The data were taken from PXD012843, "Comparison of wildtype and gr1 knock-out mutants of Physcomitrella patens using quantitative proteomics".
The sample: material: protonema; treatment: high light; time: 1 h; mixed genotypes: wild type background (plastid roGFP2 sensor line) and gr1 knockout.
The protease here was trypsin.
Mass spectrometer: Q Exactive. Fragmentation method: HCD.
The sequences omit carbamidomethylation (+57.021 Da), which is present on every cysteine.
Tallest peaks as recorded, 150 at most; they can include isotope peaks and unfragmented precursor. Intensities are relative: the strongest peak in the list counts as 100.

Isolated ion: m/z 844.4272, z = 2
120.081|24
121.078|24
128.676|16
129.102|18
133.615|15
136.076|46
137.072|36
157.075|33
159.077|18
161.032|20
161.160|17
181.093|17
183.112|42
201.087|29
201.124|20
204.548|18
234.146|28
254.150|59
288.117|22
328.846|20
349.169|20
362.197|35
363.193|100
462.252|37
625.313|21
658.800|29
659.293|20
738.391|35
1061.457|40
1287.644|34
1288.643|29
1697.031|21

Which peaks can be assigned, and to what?
129.10 y1-18, 136.08 Y immonium, 183.11 b2-18, 201.12 b2, 234.15 y2, 254.15 b3-18, 288.12 internal SAE, 349.17 y3, 462.25 y4, 625.31 y5, 738.39 y6, 1287.64 y11, 1288.64 y11 13C

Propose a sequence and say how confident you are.
ISAEGYTDILYIDSK (confidence 99%)